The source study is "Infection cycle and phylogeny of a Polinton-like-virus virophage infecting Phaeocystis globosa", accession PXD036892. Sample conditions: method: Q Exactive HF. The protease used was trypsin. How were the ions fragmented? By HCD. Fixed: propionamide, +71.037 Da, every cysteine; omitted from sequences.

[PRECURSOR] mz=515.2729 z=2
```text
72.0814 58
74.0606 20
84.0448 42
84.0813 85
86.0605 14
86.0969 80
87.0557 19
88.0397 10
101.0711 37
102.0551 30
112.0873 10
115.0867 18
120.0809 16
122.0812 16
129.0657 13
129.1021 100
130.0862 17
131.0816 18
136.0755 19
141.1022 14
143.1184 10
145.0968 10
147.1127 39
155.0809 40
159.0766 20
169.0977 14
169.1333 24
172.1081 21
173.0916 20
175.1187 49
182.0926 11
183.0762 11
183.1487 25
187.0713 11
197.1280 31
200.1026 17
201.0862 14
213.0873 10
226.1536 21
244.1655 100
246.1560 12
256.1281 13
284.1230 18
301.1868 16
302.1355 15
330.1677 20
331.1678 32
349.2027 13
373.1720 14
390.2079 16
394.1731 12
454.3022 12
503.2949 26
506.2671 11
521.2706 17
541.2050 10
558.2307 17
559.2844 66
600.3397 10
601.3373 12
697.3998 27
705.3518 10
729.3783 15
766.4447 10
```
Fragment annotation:
ion	m/z
y1	147.1127
y2	244.1655
y4	454.3022
y5	601.3373
b2	200.1026
y1-H2O	129.1021
y1-NH3	130.0862
y2-H2O	226.1536
y8-CH4SO	766.4447
b2-H2O	182.0926
b2-NH3	183.0762
b6-H2O	558.2307
a1	101.0711
a2	172.1081
p-H2O²⁺	506.2671
imm. T	74.0606
imm. Q-NH3	84.0448
imm. K-NH3	84.0813
imm. L/I	86.0969
Rank 1: QAAGTM(ox)PIPK (0.99)
Error: -1.2 ppm
Matched intensity: 43%
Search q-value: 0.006
Measured neutral mass: 1028.531 Da